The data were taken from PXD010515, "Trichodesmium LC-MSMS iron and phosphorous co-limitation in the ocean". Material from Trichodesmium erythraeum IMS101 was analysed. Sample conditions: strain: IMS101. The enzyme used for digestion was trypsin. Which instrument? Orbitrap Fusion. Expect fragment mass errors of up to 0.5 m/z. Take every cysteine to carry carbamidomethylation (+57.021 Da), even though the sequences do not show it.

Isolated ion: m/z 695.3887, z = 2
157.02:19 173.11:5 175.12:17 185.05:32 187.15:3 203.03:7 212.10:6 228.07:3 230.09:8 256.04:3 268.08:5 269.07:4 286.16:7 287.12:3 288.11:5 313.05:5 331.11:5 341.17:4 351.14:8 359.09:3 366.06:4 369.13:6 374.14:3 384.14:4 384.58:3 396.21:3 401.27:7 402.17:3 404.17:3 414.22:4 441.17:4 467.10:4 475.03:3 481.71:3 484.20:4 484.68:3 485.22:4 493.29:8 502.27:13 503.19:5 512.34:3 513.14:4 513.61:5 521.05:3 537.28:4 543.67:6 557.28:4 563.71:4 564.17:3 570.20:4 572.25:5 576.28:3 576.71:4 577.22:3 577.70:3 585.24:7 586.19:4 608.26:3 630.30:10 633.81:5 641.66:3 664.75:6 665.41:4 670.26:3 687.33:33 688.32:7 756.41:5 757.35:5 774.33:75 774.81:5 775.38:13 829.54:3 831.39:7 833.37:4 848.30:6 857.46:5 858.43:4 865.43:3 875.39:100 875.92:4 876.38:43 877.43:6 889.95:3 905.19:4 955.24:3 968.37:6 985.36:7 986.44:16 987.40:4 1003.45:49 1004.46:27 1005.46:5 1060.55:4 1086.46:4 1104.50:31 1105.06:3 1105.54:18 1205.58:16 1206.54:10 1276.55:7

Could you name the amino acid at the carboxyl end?
Arginine, i.e. R.

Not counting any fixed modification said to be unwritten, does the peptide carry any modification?
No modification to report.

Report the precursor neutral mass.
1388.763 Da; that is (m/z − 1.00728) times 2.

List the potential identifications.
LATTQTSGQTLLR
How sure: confident, 99%
Other possibilities: -

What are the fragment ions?
175.12 -> y1; 288.11 -> y2; 401.27 -> y3; 502.27 -> y4; 630.30 -> y5; 687.33 -> y6; 774.33 -> y7; 875.39 -> y8; 1003.45 -> y9; 1104.50 -> y10; 1205.58 -> y11; 1276.55 -> y12; 185.05 -> b2; 286.16 -> b3; 384.14 -> y3-NH3; 484.20 -> y4-H2O; 485.22 -> y4-NH3; 670.26 -> y6-NH3; 756.41 -> y7-H2O; 757.35 -> y7-NH3; 857.46 -> y8-H2O; 986.44 -> y9-NH3; 493.29 -> y9-H2O++; 1086.46 -> y10-H2O; 268.08 -> b3-H2O; 369.13 -> b4-H2O; 359.09 -> a4; 157.02 -> a2 or y1-H2O; 503.19 -> y4 isotope; 688.32 -> y6 isotope; 987.40 -> y9-NH3 isotope; 1004.46 -> y9 isotope; 1206.54 -> y11 isotope

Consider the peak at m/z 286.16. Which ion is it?
It is b3 at m/z 286.16: the first 3 residues (LAT), charge 1+.

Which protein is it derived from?
Chaperone protein ClpB (clpB, Q118T1), residues 522 to 534.

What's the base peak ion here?
The ion y8 gives the peak at m/z 875.39; it corresponds to the last 8 residues (TSGQTLLR), charge 1+.

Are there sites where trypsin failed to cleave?
The peptide contains none.